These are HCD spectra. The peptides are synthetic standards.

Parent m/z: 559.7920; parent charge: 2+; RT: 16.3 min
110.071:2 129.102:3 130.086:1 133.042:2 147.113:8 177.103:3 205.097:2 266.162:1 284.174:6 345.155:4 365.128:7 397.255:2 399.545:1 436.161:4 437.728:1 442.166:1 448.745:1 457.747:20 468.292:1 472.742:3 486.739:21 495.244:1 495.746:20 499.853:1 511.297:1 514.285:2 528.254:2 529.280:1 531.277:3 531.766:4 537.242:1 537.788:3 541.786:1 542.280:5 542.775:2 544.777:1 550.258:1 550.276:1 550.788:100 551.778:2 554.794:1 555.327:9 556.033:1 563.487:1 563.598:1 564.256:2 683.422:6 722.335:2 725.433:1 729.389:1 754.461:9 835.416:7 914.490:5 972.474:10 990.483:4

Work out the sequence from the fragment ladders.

The precursor m/z of 559.7920 at charge 2+ translates to a neutral mass of 1117.569 Da.

y series (read from the C-terminus; start 19.018, water plus a proton):
y1 147.113: +128.095 = K
y2 284.174: +137.061 = H
y3 397.255: +113.081 = L/I
y4 468.292: +71.037 = A
y5 555.327: +87.035 = S
y6 683.422: +128.095 = K
y7 754.461: +71.039 = A
y8 914.490: +160.029 = C(+57.02)
Whole peptide (MH+) minus the last y ion: 204.09 = a gap that could be F + G

b series from the N-terminal end, starting value H+ (1.007):
b2 205.097: +204.090 = a gap that could be F + G
b3 365.128: +160.031 = C(+57.02)
b4 436.161: +71.033 = A
b5 564.256: +128.095 = K
b7 722.335: +158.079 = a gap that could be A + S, or G + T
b8 835.416: +113.081 = L/I
b9 972.474: +137.058 = H
From: last b ion; to: whole peptide (MH+ - H2O); difference: 128.09 = K

The steps fix (204.090 Da)C[+57.0215]AKSALHK, where a mass stands for residues that they leave open. Mass does not tell L from I, so L stands for either.

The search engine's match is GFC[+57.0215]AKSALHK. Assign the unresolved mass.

204.090 Da is GF, whose residues add up to 204.090.
The peptide's calculated mass is 1117.570 Da.

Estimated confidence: 0.99
Peak assignments:
110.071: imm. H
129.102: y1-H2O
130.086: y1-NH3
133.042: imm. C(cam)
147.113: y1
177.103: a2
205.097: b2
266.162: y2-H2O
284.174: y2
365.128: b3
397.255: y3
436.161: b4
448.745: y8-H2O(2+)
457.747: y8(2+)
468.292: y4
486.739: b9(2+)
531.277: y9(2+)
550.788: p-H2O(2+)
555.327: y5
564.256: b5
683.422: y6
722.335: b7
754.461: y7
835.416: b8
914.490: y8
972.474: b9